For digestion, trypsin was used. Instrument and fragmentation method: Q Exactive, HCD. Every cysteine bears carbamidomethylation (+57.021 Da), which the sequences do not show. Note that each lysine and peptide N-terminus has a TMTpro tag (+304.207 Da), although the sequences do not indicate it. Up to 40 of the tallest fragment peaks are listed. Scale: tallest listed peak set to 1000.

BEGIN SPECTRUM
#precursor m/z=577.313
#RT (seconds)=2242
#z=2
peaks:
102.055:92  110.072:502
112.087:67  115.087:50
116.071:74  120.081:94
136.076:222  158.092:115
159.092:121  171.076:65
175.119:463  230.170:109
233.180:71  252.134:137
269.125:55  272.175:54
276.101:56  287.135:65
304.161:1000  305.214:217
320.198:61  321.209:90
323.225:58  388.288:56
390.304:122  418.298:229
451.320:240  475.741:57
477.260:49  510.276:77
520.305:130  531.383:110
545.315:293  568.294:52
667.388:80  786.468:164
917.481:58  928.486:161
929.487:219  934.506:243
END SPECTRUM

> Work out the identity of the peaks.
y2 at 304.161; y1 at 175.119; p-CH4SO++ at 545.315; b1 at 418.298; whole tag at 305.214; b5-CH4SO at 786.468; a1 at 390.304; y1-NH3 at 158.092; b2 at 531.383; E immonium at 102.055; R-NH3 immonium at 112.087; y2-NH3 at 287.135

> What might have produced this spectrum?
#1 LLM[Oxidation]GDER (95%)

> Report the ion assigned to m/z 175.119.
Assignment for m/z 175.119: y1, i.e. the last residue (R), charge 1+.

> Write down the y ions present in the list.
y1 and y2.

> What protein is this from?
Corepressor interacting with RBPJ 1 (CIR1, Q86X95), residues 57 to 63.

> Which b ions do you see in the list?
b1 and b2.